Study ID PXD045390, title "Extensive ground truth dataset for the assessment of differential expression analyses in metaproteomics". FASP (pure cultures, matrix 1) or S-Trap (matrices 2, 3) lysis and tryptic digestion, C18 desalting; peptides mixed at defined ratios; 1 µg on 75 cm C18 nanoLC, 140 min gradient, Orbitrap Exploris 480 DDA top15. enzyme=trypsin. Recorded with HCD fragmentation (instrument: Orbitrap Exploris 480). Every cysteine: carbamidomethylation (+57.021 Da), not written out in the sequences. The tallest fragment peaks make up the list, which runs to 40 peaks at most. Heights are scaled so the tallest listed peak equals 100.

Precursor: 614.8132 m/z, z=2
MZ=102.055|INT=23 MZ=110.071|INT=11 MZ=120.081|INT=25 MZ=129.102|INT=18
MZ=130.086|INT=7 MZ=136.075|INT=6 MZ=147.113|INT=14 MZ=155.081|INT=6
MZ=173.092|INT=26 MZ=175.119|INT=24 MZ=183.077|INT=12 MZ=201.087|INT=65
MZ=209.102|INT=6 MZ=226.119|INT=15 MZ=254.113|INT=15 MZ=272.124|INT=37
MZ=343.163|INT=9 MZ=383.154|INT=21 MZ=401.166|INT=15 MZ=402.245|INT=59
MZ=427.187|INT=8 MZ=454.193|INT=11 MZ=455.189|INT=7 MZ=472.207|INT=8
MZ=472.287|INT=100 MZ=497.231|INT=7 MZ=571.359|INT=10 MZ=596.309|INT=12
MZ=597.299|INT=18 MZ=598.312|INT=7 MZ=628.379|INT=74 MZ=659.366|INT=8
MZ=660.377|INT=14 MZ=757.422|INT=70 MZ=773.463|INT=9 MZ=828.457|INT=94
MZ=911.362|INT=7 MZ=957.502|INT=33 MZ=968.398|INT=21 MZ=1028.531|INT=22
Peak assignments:
472.287  y4
828.457  y8
628.379  y6
757.422  y7
201.087  b2
272.124  b3
957.502  y9
173.092  a2
175.119  y1
102.055  a1
1028.531  y10
383.154  b4-18
254.113  b3-18
401.166  b4
183.077  b2-18
454.193  b5-18
571.359  y5
343.163  internal AAEA
472.207  b5
Peptide matches: {"EAAEAEGVPVTR": "99%"}
Mods: none; Molecular formula: C51H85N15O20; Calculated monoisotopic mass: 1227.6095 Da; Error: +1.9 ppm; Explained intensity: 70%; Bond coverage: 8 of 11; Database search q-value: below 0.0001; Observed mass: 1227.612 Da; Order taken from the database: E1-A2, P9-T11